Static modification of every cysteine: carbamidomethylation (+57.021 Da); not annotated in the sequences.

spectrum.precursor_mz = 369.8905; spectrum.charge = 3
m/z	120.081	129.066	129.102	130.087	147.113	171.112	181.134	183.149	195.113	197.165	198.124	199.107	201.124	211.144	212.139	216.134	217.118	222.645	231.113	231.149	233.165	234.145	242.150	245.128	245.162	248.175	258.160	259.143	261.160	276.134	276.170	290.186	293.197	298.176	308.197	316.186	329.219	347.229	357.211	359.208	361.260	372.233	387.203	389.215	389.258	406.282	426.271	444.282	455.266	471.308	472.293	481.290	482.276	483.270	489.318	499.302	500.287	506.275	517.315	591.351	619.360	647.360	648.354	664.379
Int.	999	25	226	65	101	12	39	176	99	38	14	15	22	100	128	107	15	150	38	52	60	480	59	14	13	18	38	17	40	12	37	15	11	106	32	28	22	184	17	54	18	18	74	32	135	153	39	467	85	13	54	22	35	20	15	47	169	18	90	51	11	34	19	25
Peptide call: KFIQFPLSK
Conf.: 99%
Mods: none; Molecular formula: C55H86N12O12; Matched intensity: 78%; Bond coverage: 7 of 8; From protein: Beta-1,3-galactosyl-O-glycosyl-glycoprotein beta-1,6-N-acetylglucosaminyltransferase 3 (GCNT3, O95395); Position in protein: 118-126; Measured neutral mass: 1106.650 Da; Order not shown by the fragments: K1-F2
Fragment ions: imm F = 120.08 | y2 = 234.15 | y4 = 444.28 | y1-H2O = 129.10 | y3 = 347.23 | internal PL-CO = 183.15 | b4-NH3 = 500.29 | y4 2+ = 222.65 | b3 = 389.26 | y2-H2O = 216.13 | internal PLS = 298.18 | y1 = 147.11 | internal PL = 211.14 | b4 = 517.32 | y1-NH3 = 130.09 | internal FI-CO = 233.17 | internal IQ = 242.15 | y5 = 591.35 | b4-H2O = 499.30 | internal FI = 261.16 | y4-H2O = 426.27 | b2-H2O = 258.16 | b2 = 276.17 | b5-NH3 = 647.36 | b5 = 664.38 | y3-H2O = 329.22 | internal LS = 201.12 | a3 = 361.26 | a2 = 248.18 | b2-NH3 = 259.14 | a4 = 489.32 | y2-NH3 = 217.12 | internal FP = 245.13 | internal QF = 276.13

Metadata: The origin of the sample is Homo sapiens. Enzyme: trypsin. Fragmentation was carried out by HCD.